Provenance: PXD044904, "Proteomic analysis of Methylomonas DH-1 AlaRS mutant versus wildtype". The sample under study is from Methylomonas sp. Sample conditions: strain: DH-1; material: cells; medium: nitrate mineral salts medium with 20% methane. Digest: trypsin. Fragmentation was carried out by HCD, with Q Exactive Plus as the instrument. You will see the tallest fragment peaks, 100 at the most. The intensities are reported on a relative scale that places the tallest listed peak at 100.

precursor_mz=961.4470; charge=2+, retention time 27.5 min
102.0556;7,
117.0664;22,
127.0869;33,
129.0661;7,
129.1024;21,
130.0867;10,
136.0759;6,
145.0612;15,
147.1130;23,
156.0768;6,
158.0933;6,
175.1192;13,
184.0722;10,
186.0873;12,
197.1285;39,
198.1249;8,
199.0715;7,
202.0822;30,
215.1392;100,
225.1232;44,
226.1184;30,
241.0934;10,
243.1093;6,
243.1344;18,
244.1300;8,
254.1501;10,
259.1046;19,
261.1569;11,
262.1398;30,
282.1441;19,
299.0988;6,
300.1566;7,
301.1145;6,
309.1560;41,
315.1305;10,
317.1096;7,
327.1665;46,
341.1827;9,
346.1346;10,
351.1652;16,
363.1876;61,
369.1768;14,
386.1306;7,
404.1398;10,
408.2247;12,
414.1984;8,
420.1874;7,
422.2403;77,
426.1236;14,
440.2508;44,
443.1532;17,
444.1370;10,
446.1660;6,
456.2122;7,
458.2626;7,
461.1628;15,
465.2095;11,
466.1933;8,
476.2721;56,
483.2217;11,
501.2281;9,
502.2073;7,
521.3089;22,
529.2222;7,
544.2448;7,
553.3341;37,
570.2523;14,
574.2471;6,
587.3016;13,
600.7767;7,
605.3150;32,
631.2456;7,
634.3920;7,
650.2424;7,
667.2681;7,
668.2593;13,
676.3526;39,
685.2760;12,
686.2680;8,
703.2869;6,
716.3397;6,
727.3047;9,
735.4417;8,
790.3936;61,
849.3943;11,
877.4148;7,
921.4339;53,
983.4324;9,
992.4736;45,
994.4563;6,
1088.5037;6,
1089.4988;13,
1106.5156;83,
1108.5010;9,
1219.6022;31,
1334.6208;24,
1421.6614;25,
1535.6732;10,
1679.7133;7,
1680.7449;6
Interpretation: EIGSNSDINAMNAELTDK, very high
Molecular formula: C77H128N22O33S
Calculated mass: 1920.8735 Da
Precursor error: +3.1 ppm
Bond coverage: 15 of 17
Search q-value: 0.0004
From protein: Lipopolysaccharide biosynthesis protein (A1356_22295, A0A177NEA4)
Location: 309-326
Order taken from the database: E1-I2, S4-N5
Fragment annotation:
mz,ion
102.0556,a(1)
117.0664,int(GS-CO)
129.1024,y(1)-H2O
130.0867,y(1)-NH3
145.0612,int(GS)
147.1130,y(1)
158.0933,int(NA-CO)
184.0722,int(SN-H2O)
186.0873,int(NA)
202.0822,int(SN)
215.1392,a(2)
225.1232,b(2)-H2O
241.0934,int(GSN-H2O)
243.1344,b(2)
244.1300,y(2)-H2O
259.1046,int(GSN)
262.1398,y(2)
282.1441,b(3)-H2O
299.0988,int(NSD-H2O)
300.1566,b(3)
315.1305,int(NAE)
317.1096,int(NSD)
346.1346,int(GSNS)
363.1876,y(3)
369.1768,b(4)-H2O
404.1398,int(SNSD)
414.1984,int(DINA)
458.2626,y(4)-H2O
476.2721,y(4)
483.2217,b(5)-H2O
501.2281,b(5)
570.2523,b(6)-H2O
587.3016,y(5)-H2O
605.3150,y(5)
676.3526,y(6)
685.2760,b(7)-H2O
686.2680,b(7)-NH3
703.2869,b(7)
790.3936,y(7)
921.4339,y(8)
992.4736,y(9)
1088.5037,y(10)-H2O
1089.4988,y(10)-NH3
1106.5156,y(10)
1219.6022,y(11)
1334.6208,y(12)
1421.6614,y(13)